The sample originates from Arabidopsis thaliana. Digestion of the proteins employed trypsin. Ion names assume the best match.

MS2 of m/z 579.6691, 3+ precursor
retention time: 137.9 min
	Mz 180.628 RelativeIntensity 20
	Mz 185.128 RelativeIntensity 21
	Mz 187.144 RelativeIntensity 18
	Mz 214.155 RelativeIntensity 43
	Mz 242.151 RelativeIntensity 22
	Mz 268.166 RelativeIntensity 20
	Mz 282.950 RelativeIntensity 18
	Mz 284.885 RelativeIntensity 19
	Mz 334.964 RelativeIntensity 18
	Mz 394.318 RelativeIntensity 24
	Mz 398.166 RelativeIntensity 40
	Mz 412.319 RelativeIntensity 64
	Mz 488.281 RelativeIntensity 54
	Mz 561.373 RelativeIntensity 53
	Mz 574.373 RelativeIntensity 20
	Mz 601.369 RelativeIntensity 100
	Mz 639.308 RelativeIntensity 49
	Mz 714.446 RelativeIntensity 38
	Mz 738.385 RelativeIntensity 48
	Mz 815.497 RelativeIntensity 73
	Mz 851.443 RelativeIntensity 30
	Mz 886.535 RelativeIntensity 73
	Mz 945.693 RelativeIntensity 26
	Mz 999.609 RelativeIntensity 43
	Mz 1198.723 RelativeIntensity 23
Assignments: 488.281 -> y_4 | 601.369 -> y_5 | 714.446 -> y_6 | 815.497 -> y_7 | 886.535 -> y_8 | 999.609 -> y_9 | 185.128 -> b_2 | 242.151 -> b_3 | 639.308 -> b_6 | 738.385 -> b_7 | 214.155 -> a_3 | 268.166 -> IGP internal | 398.166 -> PQD(cam) internal
First choice: AIGPQD(cam)VLATLLNNLK
How sure: less likely
Competing matches: (cam)-AIGPQDVLATLLNNLK [less likely]
The peaks do not settle the modification site.
Observed mass: 1735.985 Da